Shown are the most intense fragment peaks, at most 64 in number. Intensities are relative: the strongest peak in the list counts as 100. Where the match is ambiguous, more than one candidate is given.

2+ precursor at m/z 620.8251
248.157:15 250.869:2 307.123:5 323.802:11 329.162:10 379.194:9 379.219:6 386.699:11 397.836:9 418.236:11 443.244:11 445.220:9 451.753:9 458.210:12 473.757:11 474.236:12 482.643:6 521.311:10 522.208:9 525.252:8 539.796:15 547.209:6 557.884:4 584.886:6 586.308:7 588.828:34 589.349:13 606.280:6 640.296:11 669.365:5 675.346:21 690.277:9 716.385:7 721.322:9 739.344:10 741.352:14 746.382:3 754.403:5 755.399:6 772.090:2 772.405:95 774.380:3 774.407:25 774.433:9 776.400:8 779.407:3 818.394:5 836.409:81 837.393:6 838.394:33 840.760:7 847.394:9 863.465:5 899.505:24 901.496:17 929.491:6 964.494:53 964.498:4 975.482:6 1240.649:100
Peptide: YLKPAM[+15.9949]AAMTK (confidence 95%)
Mods: oxidation on M6
Formula: C55H93N13O15S2
Calculated monoisotopic mass: 1239.6356 Da
Mass error: +0.1 ppm
Cleavages seen: 5 of 10
Protein: Fructose-1,6-bisphosphate aldolase (fbaA, Q578Z2)
Residues: 304-314
Protein's organism: Brucella abortus
Neutral mass: 1239.636 Da
Order taken from the database: Y1-L2, A5-A8, T10-K11
Annotated peaks:
248.157 15 y2
250.869 2 ?
307.123 5 ?
323.802 11 ?
329.162 10 ?
379.194 9 y3
379.219 6 ?
386.699 11 ?
397.836 9 ?
418.236 11 ?
443.244 11 ?
445.220 9 ?
451.753 9 ?
458.210 12 ?
473.757 11 ?
474.236 12 y9-NH3^2
482.643 6 ?
521.311 10 ?
522.208 9 ?
525.252 8 ?
539.796 15 ?
547.209 6 ?
557.884 4 ?
584.886 6 ?
586.308 7 ?
588.828 34 ?
589.349 13 ?
606.280 6 ?
640.296 11 ?
669.365 5 ?
675.346 21 y7-CH4SO
690.277 9 ?
716.385 7 ?
721.322 9 y7-H2O
739.344 10 y7
741.352 14 ?
746.382 3 ?
754.403 5 ?
755.399 6 ?
772.090 2 ?
772.405 95 ?
774.380 3 b7-NH3
774.407 25 ?
774.433 9 ?
776.400 8 ?
779.407 3 ?
818.394 5 y8-H2O
836.409 81 y8
837.393 6 ?
838.394 33 ?
840.760 7 ?
847.394 9 ?
863.465 5 ?
899.505 24 ?
901.496 17 ?
929.491 6 b9-CH4SO
964.494 53 y9
964.498 4 ?
975.482 6 b9-H2O
1240.649 100 ?

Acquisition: The origin of the sample is Brucella abortus. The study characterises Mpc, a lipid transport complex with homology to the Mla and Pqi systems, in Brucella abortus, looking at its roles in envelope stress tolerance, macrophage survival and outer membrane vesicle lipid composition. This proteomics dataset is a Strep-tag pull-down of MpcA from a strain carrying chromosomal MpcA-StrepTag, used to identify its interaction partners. The protease here was trypsin. MS instrument: timsTOF Pro.